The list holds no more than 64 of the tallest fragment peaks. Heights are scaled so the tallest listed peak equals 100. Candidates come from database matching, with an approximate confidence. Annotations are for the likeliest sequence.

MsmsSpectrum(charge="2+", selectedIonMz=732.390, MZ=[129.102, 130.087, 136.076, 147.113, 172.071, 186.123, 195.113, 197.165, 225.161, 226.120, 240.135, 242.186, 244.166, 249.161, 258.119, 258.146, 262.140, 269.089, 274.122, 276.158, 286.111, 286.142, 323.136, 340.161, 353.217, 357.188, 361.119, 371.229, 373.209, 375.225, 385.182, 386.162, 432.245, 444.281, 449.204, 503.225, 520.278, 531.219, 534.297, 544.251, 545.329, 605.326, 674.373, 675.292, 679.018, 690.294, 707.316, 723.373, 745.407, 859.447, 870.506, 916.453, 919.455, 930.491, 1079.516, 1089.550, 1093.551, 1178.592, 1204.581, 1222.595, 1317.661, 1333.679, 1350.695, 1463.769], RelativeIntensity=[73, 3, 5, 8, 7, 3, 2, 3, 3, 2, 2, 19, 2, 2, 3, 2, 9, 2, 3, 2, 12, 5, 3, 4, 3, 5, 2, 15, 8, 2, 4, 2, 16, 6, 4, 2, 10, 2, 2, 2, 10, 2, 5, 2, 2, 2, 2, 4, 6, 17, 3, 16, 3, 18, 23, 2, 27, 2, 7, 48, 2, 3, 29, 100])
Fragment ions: [(129.10, "y1-H2O"), (130.09, "y1-NH3"), (136.08, "imm Y"), (147.11, "y1"), (225.16, "b2-NH3"), (240.14, "KE-H2O internal"), (242.19, "b2"), (258.15, "KE internal"), (262.14, "y2"), (286.14, "GLD internal"), (353.22, "b3-H2O"), (371.23, "b3"), (373.21, "y7²⁺"), (375.23, "y3"), (432.25, "y4"), (534.30, "b4"), (545.33, "y5"), (605.33, "b5"), (674.37, "y6"), (745.41, "y7"), (859.45, "y8"), (919.46, "b8"), (930.49, "y9"), (1089.55, "b10"), (1093.55, "y10"), (1204.58, "y11-H2O"), (1222.60, "y11"), (1317.66, "b12"), (1333.68, "y12-NH3"), (1350.70, "y12"), (1463.77, "parent")]
Likeliest peptide: LKEYANAEIGLDK
Est. probability: 0.99
Modified residues: none
Taxon: Arabidopsis thaliana
Precursor neutral mass: 1462.765 Da

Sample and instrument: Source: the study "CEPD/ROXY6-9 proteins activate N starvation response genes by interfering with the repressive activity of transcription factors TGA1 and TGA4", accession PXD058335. Sample source (organism): Arabidopsis thaliana. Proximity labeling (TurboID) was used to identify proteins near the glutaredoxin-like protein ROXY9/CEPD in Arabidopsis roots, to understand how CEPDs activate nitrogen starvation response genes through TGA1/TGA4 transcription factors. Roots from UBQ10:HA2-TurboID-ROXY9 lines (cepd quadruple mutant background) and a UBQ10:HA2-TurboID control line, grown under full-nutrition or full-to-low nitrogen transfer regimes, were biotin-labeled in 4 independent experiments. The sample: strain: Col-0; material: root; treatment: biotin 150 µM, 1 h; extract: streptavidin pull-down of biotinylated proteins. The protease here was trypsin. Instrument of acquisition: Q Exactive HF. Peaks come from MaxQuant's processed lists, in which most multiply charged fragments are given as 1+.